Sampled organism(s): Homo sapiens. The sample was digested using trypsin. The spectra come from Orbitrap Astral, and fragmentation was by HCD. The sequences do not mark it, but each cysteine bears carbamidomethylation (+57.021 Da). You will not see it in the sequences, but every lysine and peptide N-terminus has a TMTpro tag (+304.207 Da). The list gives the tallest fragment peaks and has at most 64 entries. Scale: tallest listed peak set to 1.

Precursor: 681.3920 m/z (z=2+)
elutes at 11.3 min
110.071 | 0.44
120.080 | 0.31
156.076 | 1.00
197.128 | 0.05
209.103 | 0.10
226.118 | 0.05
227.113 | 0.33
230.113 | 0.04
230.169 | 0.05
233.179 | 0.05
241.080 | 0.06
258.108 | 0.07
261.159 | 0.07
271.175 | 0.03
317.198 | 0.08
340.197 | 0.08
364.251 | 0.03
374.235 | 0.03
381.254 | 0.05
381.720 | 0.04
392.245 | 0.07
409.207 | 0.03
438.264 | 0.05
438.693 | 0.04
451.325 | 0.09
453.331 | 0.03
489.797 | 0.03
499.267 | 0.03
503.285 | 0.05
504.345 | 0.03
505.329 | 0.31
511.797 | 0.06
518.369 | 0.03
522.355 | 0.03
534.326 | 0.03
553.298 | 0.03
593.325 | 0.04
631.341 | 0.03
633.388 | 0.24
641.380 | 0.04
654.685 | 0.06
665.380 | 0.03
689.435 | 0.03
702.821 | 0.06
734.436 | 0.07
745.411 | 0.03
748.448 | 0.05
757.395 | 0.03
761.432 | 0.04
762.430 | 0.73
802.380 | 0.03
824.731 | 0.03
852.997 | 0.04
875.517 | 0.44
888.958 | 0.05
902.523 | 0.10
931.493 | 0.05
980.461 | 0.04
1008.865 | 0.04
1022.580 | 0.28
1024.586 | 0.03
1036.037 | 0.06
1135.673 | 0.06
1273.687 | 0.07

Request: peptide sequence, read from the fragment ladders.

Precursor record: m/z 681.3920 | charge 2+ | neutral mass 1360.769 Da.

y ladder (C-terminus first), start = water + proton (19.018):
y1 156.076: +137.058 = H
y2 227.113: +71.037 = A
y3 340.197: +113.084 = L/I
Final y -> MH+: 1021.58 = residues left unassigned

The b series goes from the N-terminus, and its starting value is a proton (1.007):
b1 392.245: +391.238 = S with the terminal +304.21
b2 505.329: +113.084 = L/I
b3 633.388: +128.059 = Q
b4 762.430: +129.042 = E
b5 875.517: +113.087 = L/I
b6 1022.580: +147.063 = F
b7 1135.673: +113.093 = L/I
Subtracting water and the last b ion from MH+: 208.09 = a mass that would fit A + H

The matched sequence, SLQELFLAH, has a theoretical mass of 1360.768 Da. Note that the steps do not separate L from I.

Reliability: 99%
Peaks accounted for:
  110.071 imm(H)
  120.080 imm(F)
  156.076 y(1)
  209.103 y(2)-H2O
  227.113 y(2)
  230.113 internal QE-CO
  258.108 internal QE
  261.159 internal LF
  340.197 y(3)
  364.251 a(1)
  392.245 b(1)
  503.285 internal ELFL
  505.329 b(2)
  633.388 b(3)
  734.436 a(4)
  762.430 b(4)
  875.517 b(5)
  1022.580 b(6)
  1135.673 b(7)